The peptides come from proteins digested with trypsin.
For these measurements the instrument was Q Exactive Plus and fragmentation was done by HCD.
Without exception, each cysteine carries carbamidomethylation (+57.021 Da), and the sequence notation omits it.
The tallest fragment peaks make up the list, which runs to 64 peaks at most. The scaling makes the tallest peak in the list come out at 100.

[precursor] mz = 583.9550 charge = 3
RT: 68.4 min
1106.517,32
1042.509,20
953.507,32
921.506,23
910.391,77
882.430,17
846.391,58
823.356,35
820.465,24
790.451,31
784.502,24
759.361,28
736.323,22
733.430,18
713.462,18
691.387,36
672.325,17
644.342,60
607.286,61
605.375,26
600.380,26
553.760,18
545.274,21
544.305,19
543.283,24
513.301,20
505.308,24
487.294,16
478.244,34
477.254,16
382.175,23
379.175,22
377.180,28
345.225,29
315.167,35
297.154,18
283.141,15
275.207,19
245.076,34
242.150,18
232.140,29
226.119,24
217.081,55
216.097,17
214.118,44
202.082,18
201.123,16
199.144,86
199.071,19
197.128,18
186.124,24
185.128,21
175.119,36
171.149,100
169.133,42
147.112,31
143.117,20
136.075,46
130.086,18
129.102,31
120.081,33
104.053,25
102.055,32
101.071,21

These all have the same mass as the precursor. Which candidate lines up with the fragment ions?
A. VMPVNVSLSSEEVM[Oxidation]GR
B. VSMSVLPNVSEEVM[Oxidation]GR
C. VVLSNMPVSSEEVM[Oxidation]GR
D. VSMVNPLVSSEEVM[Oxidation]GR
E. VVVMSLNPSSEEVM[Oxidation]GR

Candidate C: VVLSNMPVSSEEVM[Oxidation]GR.

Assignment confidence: 0.99
Annotated peaks:
E immonium	102.055
M immonium	104.053
a2	171.149
y1	175.119
b2	199.144
y2	232.140
internal LSN-H2O	297.154
internal LSN	315.167
y3	379.175
y4	478.244
b5	513.301
y5-CH4SO	543.283
y10++	553.760
y5	607.286
b6	644.342
y6-CH4SO	672.325
y6	736.323
y7-CH4SO	759.361
y7	823.356
y8-CH4SO	846.391
y8	910.391
y10-CH4SO	1042.509
y10	1106.517